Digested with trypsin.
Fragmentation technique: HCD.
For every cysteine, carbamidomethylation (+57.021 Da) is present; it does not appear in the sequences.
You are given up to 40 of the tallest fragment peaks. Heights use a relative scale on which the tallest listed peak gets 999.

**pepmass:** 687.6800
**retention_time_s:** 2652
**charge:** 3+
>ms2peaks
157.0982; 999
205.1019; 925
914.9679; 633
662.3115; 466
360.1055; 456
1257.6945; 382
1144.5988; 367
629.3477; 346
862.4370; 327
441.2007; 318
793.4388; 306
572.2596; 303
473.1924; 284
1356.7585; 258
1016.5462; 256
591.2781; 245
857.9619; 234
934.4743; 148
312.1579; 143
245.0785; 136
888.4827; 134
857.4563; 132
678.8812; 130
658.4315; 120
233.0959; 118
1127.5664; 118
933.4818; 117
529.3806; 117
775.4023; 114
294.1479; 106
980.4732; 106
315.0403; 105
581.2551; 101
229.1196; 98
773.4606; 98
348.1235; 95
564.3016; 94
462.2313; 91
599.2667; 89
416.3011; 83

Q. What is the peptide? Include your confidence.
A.
1. TMDEDIVIQQDDEIRLK [99%]

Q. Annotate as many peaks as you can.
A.
mz,ion
416.30,y3
529.38,y4
658.43,y5
773.46,y6
888.48,y7
1016.55,y8
1144.60,y9
1257.69,y10
629.35,y10^2
1356.76,y11
678.88,y11^2
857.46,y14^2
914.97,y15^2
233.10,b2
348.12,b3
1127.57,y9-NH3
205.10,a2
229.12,int. DI
245.08,int. DE
360.11,int. DED
473.19,int. DEDI
857.96,y14^2 M+1